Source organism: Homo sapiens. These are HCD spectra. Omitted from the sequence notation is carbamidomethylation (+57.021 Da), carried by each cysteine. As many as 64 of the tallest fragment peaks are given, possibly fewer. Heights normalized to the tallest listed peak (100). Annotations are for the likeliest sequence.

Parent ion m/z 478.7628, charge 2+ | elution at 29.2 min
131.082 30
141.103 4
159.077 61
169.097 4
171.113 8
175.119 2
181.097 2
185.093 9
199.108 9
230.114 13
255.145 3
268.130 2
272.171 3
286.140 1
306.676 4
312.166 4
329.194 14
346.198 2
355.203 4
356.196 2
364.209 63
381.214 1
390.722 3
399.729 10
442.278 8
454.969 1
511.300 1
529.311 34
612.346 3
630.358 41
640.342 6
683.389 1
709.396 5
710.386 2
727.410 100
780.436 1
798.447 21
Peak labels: 175.119 y1+, 272.171 y2+, 329.194 y3+, 442.278 y4+, 529.311 y5+, 630.358 y6+, 727.410 y7+, 364.209 y7++, 798.447 y8+, 399.729 y8++, 159.077 b2+, 230.114 b3+, 255.145 y2-NH3+, 312.166 y3-NH3+, 511.300 y5-H2O+, 612.346 y6-H2O+, 306.676 y6-H2O++, 709.396 y7-H2O+, 710.386 y7-NH3+, 355.203 y7-H2O++, 780.436 y8-H2O+, 390.722 y8-H2O++, 131.082 a2+, 141.103 int AP-CO, 169.097 int AP, 171.113 int LG, 181.097 int PT-H2O, 199.108 int PT, 268.130 int PTS-H2O, 286.140 int PTS
Ranking:
  SAAPTSLGPR (0.99)
Matched intensity: 95%